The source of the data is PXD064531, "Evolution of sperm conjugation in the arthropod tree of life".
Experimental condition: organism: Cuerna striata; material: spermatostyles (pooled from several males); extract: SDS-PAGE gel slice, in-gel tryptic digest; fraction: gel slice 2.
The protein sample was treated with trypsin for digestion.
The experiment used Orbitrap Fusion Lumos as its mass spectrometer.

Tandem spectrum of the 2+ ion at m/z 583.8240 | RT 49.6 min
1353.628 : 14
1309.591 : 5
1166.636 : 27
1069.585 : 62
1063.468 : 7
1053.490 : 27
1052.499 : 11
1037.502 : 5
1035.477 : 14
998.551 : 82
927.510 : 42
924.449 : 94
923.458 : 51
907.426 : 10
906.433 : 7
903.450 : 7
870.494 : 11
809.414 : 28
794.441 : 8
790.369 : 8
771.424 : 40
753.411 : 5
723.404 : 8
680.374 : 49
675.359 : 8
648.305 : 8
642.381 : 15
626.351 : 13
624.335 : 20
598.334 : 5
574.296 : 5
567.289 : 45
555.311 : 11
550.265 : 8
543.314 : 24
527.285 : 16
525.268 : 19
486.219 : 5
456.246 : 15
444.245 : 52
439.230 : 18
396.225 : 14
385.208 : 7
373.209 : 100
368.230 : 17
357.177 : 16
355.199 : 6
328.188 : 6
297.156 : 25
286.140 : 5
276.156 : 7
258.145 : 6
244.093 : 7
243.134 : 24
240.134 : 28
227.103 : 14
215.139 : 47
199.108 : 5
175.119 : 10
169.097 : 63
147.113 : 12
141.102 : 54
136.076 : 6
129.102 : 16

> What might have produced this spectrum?
PAAGVEVVAPEK (firm, 99%)

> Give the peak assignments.
mz,ion
129.102,y1-H2O
141.102,a2
147.113,y1
169.097,b2
199.108,internal PE-CO
227.103,internal PE
240.134,b3
258.145,y2-H2O
276.156,y2
286.140,internal GVE
297.156,b4
328.188,internal VEV
355.199,y3-H2O
357.177,internal AGVE
368.230,a5
373.209,y3
385.208,internal GVEV
396.225,b5
444.245,y4
525.268,b6
543.314,y5
624.335,b7
642.381,y6
723.404,b8
753.411,y7-H2O
771.424,y7
794.441,b9
870.494,y8
927.510,y9
998.551,y10
1069.585,y11
1166.636,p

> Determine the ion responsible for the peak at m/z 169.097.
At m/z 169.097: b2, corresponding to the first 2 residues (PA), charge 1+.

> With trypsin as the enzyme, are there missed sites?
No missed sites.

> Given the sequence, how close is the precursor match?
Taking 583.8244 as the calculated m/z, the error equals -0.7 ppm.